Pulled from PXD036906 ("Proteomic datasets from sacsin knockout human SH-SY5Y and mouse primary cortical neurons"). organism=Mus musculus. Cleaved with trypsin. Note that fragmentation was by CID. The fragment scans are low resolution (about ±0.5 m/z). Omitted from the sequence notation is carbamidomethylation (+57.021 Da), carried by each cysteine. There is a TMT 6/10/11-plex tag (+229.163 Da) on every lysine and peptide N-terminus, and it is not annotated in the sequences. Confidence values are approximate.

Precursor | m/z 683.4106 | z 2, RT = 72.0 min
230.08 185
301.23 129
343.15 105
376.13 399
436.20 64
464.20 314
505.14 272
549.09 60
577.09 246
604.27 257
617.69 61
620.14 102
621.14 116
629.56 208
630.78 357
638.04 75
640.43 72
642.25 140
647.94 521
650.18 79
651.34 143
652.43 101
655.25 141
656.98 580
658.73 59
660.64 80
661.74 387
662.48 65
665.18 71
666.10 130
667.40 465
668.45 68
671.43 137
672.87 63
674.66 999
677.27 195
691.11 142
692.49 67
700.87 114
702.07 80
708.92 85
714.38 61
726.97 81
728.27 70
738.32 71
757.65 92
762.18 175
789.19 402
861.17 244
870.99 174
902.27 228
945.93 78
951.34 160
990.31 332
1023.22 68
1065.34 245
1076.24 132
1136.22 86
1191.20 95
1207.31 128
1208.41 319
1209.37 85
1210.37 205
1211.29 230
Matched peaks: 376.13 y_1, 464.20 b_2, 505.14 y_2, 549.09 a_3, 577.09 b_3, 604.27 y_3, 674.66 precursor-18(2+), 691.11 b_4, 762.18 b_5, 789.19 y_5, 861.17 b_6, 902.27 y_6, 990.31 b_7, 1065.34 y_7
Best hit: AYLNAVEK
Conf.: 99%
Modifications: only the fixed ones | Molecular formula: C57[13C]8H106N12[15N]2O17 | Calculated monoisotopic mass: 1364.8069 Da | Error: -0.2 ppm | Cleavages seen: 7 of 7